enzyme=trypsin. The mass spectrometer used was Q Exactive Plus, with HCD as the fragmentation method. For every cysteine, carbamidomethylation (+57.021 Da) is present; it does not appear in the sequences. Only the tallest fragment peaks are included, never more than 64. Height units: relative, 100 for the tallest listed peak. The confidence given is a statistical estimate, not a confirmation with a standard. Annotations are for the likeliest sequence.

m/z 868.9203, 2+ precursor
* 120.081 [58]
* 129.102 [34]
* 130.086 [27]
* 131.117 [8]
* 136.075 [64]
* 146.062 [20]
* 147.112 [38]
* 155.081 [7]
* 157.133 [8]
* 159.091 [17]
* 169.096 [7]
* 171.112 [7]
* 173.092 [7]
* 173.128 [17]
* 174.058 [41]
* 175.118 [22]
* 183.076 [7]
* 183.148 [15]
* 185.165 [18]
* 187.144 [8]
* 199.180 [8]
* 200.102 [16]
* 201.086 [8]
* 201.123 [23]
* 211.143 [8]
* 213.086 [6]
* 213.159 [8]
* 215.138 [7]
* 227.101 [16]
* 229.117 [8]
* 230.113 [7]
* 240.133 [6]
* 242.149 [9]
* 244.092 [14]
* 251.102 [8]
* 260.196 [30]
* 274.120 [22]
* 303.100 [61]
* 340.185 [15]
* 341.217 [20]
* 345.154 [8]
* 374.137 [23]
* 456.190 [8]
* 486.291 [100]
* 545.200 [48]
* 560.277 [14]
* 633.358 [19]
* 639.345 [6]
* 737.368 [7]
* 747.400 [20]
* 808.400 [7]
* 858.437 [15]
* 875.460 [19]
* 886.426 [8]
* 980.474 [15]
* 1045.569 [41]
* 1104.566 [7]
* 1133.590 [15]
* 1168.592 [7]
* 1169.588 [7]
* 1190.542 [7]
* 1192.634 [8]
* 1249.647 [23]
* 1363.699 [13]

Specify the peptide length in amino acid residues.
The peptide is 15 residues long.

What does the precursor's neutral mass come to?
The calculation (m/z − 1.00728) × 2 returns 1735.826 Da.

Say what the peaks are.
y(1) 147.11 | y(2) 260.20 | y(4) 486.29 | y(5) 633.36 | y(6) 747.40 | y(7) 875.46 | y(9) 1045.57 | y(10) 1192.63 | y(11) 1249.65 | y(12) 1363.70 | b(1) 174.06 | b(2) 303.10 | b(3) 374.14 | b(5) 545.20 | y(1)-H2O 129.10 | y(1)-NH3 130.09 | y(7)-NH3 858.44 | a(1) 146.06 | internal GL 171.11 | internal EA-CO 173.09 | internal EA-H2O 183.08 | internal EA 201.09 | internal PE 227.10 | internal LQ 242.15 | internal PEL 340.19 | immonium F 120.08

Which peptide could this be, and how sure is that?
(ac)-MEANGFGLQNFPELK (99%)